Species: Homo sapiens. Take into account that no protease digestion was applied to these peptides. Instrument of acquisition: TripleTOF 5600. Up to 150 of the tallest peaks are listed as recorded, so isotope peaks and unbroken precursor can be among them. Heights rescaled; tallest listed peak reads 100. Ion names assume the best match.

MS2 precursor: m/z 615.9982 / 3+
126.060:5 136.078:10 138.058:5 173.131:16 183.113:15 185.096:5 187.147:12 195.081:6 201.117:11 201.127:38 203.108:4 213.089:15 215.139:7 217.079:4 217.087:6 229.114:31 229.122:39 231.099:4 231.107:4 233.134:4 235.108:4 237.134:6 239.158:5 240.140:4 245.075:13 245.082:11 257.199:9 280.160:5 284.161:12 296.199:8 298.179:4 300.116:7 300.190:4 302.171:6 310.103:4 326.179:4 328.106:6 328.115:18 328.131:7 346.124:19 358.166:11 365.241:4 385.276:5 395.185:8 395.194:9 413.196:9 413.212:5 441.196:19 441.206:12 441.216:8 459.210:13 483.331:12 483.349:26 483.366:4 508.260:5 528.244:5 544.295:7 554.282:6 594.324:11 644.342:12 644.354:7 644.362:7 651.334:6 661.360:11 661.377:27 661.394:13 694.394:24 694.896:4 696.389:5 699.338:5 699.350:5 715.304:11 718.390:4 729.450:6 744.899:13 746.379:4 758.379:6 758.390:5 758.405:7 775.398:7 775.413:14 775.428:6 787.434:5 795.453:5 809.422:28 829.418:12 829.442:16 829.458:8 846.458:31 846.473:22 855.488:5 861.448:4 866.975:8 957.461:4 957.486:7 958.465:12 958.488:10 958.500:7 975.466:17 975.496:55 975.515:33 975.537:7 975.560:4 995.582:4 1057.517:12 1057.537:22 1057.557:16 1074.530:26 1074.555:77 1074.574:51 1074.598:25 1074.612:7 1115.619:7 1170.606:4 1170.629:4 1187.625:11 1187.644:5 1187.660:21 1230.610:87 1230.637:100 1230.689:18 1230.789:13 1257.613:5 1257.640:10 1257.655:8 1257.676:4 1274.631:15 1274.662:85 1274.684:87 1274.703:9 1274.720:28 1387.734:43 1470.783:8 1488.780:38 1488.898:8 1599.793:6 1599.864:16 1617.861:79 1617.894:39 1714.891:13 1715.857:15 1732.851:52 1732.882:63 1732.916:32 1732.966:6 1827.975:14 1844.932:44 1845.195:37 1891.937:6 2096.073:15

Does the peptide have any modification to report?
No reportable modification.

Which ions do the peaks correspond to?
661.38 -> y5 | 775.43 -> y6 +N | 846.46 -> y7 +A | 975.50 -> y8 +E | 1074.57 -> y9 +V | 1187.66 -> y10 +I | 594.32 -> y10++ | 1274.68 -> y11 +S | 694.39 -> y12++ +I | 744.90 -> y13++ +T | 1617.86 -> y14 +E | 809.42 -> y14++ | 1732.88 -> y15 +D | 229.12 -> b2 +LD | 358.17 -> b3 +E | 459.21 -> b4 +T | 644.35 -> y5-NH3 | 758.41 -> y6-NH3 | 829.44 -> y7-NH3 | 957.49 -> y8-H2O | 958.47 -> y8-NH3 | 1057.54 -> y9-NH3 | 1170.63 -> y10-NH3 | 1257.66 -> y11-NH3 | 1470.78 -> y13-H2O | 1599.86 -> y14-H2O | 1714.89 -> y15-H2O | 1715.86 -> y15-NH3 | 441.20 -> b4-H2O | 554.28 -> b5-H2O | 775.41 -> b14-NH3++ | 201.13 -> a2 | 284.16 -> internal TIS-H2O | 300.19 -> internal SIV | 302.17 -> internal TIS | 328.12 -> internal DET-H2O | 346.12 -> internal DET | 694.90 -> y12++ iso1

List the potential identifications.
LDETISIVEANPRKFN (high, 99%)

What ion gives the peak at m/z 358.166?
The peak at m/z 358.166 is assigned to b3, which represents the first 3 residues (LDE), charge 1+.

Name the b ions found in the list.
b2, b3 and b4.